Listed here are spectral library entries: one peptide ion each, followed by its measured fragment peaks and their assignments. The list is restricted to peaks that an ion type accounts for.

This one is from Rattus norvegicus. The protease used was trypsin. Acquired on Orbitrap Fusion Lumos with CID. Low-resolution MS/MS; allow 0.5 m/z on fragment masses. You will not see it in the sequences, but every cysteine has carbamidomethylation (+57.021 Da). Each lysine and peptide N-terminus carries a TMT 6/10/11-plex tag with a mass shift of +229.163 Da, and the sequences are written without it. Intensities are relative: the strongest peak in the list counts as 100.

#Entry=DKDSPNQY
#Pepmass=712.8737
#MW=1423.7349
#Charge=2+
  345.23:18 b1
  452.74:8 b4^2
  521.20:7 y4
  558.38:22 b6^2
  591.28:8 y5-17
  608.32:70 y5
  609.15:7 y5+i
  622.46:94 b7^2
  702.35:6 b2
  703.82:25 precursor-18^2
  817.52:100 b3
  886.49:5 b4-18
  904.44:16 b4
  1080.56:19 y7
  1115.67:7 b6
Confidence: 99%